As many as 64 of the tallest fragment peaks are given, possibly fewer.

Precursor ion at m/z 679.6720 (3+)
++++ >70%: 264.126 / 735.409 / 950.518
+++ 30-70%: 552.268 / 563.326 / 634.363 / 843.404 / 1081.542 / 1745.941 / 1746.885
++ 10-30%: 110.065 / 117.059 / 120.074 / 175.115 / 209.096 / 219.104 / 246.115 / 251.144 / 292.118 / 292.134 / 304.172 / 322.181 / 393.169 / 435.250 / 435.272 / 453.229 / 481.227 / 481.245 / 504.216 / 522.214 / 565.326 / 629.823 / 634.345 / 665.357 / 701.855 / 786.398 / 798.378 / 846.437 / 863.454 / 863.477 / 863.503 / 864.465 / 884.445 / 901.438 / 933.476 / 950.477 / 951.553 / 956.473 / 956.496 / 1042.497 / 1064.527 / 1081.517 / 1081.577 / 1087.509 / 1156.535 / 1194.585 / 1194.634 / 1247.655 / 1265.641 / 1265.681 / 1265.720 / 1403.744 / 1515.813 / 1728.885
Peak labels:
m/z 322.18: y2 +FR
m/z 435.27: y3 +L
m/z 563.33: y4 +Q
m/z 634.36: y5 +A
m/z 735.41: y6 +T
m/z 863.48: y7 +Q
m/z 950.52: y8 +S
m/z 1081.54: y9 +M
m/z 1194.63: y10 +L
m/z 1265.68: y11 +A
m/z 701.86: y12++ +H
m/z 1515.81: y13 +I
m/z 292.13: b2 +(+57.02)-SF
m/z 393.17: b3 +T
m/z 522.21: b4 +E
m/z 843.40: b7 +IHA
m/z 956.47: b8 +L
m/z 1087.51: b9 +M
m/z 846.44: y7-NH3
m/z 933.48: y8-NH3
m/z 1064.53: y9-NH3
m/z 1247.66: y11-H2O
m/z 1728.89: y15-NH3
m/z 864.47: y15-H2O++
m/z 504.22: b4-H2O
m/z 1156.54: b10-H2O
Likeliest peptide: (+57.02)-SFTEIHALMSQTAQLFR (prob. 0.35) or (+57.02)-SFTEIHALMSQTAQIFR (prob. 0.35) or something else (prob. 0.30)
I/L variants: identical fragment masses.
Observed mass: 2035.994 Da

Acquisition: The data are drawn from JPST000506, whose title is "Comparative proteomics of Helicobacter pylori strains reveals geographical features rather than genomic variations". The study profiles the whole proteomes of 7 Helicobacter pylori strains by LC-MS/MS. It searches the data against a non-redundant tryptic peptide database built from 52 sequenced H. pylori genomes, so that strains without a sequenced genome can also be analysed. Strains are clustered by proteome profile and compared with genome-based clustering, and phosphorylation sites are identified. The sample: organism: Helicobacter pylori. The proteins were cleaved with trypsin.